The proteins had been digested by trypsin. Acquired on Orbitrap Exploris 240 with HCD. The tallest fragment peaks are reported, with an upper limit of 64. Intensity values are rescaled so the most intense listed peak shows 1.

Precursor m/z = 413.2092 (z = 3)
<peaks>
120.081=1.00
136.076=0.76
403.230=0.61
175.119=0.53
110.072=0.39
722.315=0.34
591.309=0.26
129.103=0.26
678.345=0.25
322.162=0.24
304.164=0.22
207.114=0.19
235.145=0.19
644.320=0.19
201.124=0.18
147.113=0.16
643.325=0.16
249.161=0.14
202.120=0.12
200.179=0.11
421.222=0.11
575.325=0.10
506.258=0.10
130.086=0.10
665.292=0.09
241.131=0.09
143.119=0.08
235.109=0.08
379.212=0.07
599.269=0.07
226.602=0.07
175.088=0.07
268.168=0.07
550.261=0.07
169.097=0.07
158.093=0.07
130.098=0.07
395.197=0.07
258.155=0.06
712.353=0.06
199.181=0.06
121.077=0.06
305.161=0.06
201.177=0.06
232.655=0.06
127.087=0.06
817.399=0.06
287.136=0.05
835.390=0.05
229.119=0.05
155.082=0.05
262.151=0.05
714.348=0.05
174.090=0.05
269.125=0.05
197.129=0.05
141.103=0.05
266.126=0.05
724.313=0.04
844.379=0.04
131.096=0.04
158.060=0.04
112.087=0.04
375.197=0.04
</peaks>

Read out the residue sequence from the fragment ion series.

Precursor neutral mass is 1236.606 Da (m/z 413.2092, charge state 3+).

For the y series, read from the C-terminus and start from water plus a proton (19.018):
y1 175.119: +156.101 = R
y2 304.164: +129.045 = E
y3 403.230: +99.066 = V
y? 817.399: +414.169 = a gap of unknown composition
From the end of the y ladder to the whole peptide (MH+): 420.21 = a gap of unknown composition

The b-ion series, read from the N-terminus, with a start of 1.007 (one proton):
b2 258.155: +257.148 = maybe E + K, or R + T; order not shown
b3 421.222: +163.067 = Y
b4 550.261: +129.039 = E
b5 665.292: +115.031 = D
b6 722.315: +57.023 = G
b7 835.390: +113.075 = L/I
The last b ion falls 384.21 short of MH+ minus water, which corresponds to a gap of unknown composition

That gives (257.148 Da)YEDGLVER; these steps do not settle the rest. I and L are not distinguished.

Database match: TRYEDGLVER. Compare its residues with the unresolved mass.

- TR: calculated 257.149, observed 257.148
Peptide mass: 1236.610 Da (calculated).

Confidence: confident
Peaks accounted for: y1 175.119, y2 304.164, y3 403.230, y3++ 202.120, y7 817.399, b2 258.155, b3 421.222, b4 550.261, b5 665.292, b6 722.315, b7 835.390, y1-NH3 158.093, y2-NH3 287.136, b2-NH3 241.131, Imm-R-NH3 112.087, Imm-Y 136.076